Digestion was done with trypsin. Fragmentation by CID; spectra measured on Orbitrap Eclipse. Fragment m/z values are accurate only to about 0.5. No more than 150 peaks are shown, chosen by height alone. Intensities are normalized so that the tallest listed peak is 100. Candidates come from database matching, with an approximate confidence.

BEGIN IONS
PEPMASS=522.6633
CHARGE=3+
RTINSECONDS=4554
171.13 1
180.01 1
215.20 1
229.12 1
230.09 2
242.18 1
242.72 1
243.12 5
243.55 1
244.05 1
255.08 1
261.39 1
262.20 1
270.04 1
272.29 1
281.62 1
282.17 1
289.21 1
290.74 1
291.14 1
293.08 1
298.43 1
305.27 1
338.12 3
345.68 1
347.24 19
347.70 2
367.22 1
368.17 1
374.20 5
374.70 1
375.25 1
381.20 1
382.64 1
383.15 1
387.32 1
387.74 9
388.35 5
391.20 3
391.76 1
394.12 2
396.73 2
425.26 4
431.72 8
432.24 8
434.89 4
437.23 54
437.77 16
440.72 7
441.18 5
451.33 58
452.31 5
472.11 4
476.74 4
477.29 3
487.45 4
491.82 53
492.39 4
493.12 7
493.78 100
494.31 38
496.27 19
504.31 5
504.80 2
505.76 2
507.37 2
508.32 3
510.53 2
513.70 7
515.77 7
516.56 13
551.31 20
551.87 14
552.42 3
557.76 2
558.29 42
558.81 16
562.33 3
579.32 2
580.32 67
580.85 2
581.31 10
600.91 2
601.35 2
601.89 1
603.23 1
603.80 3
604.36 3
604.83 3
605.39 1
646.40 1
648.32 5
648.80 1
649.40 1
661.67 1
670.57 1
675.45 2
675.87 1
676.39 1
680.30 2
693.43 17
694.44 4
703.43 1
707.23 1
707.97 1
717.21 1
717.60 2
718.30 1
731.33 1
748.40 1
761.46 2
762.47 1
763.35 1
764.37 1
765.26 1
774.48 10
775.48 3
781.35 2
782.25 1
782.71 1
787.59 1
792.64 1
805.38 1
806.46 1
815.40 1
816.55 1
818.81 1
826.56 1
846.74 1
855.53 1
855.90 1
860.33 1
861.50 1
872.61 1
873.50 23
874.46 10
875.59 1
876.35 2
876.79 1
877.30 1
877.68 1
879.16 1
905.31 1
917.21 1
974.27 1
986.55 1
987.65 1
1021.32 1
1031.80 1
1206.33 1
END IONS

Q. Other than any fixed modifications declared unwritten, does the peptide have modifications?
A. Yes, this peptide has a TMTpro tag on the N-terminus and a TMTpro tag on K9.

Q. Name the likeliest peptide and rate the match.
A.
- [TMTpro]-LVEAGVLEK[TMTpro] (99%)

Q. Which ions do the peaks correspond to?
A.
347.24 → y3++
387.74 → b5++ or y4-H2O++
425.26 → y5++
437.23 → b6++
451.33 → y1
452.31 → y1 13C
493.78 → b7++
558.29 → b8++
562.33 → y2-H2O
580.32 → y2
675.45 → y3-H2O
693.43 → y3
694.44 → y3 13C
774.48 → b5
873.50 → b6
874.46 → b6 13C